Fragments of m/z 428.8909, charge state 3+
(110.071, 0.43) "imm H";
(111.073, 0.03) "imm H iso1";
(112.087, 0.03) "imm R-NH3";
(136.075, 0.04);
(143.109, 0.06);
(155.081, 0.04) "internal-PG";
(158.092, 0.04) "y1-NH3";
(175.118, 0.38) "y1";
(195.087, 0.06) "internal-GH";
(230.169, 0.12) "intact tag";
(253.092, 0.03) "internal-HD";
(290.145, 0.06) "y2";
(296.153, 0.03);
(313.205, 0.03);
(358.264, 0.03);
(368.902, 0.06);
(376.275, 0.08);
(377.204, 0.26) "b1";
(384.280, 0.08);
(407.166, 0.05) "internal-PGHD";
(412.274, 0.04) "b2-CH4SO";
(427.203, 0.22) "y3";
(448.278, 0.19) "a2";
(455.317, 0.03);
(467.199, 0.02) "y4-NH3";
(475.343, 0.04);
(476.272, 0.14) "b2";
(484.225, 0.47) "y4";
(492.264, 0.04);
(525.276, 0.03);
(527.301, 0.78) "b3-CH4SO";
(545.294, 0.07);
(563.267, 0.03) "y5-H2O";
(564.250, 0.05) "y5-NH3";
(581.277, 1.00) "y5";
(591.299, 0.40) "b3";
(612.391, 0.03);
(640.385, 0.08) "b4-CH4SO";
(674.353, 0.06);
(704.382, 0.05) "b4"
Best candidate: [TMT6plex]-M[Oxidation]VDLPGHDR [0.99]
Modified residues: a TMT 6/10/11-plex tag on the N-terminus and oxidation on M1 | Error: +1.1 ppm | Bonds covered: 8 of 8 | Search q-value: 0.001 | Source protein: ADP-ribosylation factor-related protein 1 (NEMVEDRAFT_v1g79420, A7REZ8) | Residues: 110-118 | Measured neutral mass: 1283.651 Da | Specificity: one end was not made by the enzyme | Order not shown by the fragments: none

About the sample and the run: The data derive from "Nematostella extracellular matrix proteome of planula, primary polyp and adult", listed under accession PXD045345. Taxon: Nematostella vectensis. The sample: material: decellularized mesoglea (extracellular matrix). Enzyme used for proteolysis: trypsin. Measurements were performed with Q Exactive as the instrument.